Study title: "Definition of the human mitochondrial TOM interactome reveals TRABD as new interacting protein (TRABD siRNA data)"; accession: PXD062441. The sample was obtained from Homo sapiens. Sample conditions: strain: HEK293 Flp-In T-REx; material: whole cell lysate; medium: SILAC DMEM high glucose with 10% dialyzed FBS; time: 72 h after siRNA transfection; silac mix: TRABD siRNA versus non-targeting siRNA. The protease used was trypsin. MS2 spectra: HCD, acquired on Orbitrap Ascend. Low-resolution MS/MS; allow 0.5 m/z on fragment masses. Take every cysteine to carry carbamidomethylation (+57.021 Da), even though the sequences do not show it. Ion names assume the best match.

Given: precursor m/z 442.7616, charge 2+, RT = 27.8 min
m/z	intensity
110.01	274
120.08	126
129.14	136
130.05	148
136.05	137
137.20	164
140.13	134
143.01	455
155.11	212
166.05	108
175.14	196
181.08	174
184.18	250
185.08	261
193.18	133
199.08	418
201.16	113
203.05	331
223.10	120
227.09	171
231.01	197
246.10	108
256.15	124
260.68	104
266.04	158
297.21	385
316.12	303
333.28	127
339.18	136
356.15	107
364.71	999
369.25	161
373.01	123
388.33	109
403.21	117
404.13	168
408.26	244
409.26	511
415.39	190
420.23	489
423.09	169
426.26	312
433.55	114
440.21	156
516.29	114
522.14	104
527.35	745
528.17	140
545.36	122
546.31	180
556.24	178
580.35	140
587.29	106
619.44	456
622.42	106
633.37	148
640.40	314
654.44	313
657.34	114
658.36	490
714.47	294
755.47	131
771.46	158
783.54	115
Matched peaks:
155.11  y1 +K(+8.01)
256.15  y2 +T
369.25  y3 +L
440.21  y4 +A
654.44  y6 +TL
783.54  y7 +E
231.01  b2 +TE
516.29  b5 +TLA
203.05  a2
Ranked matches:
- TETLALTK(+8.01) | 85%
Mods: a heavy SILAC label on K8 | Matched intensity: 12% | Backbone bonds with an ion: 6 of 7 | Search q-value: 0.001 | Measured neutral mass: 883.509 Da | Order not shown by the fragments: T3-L4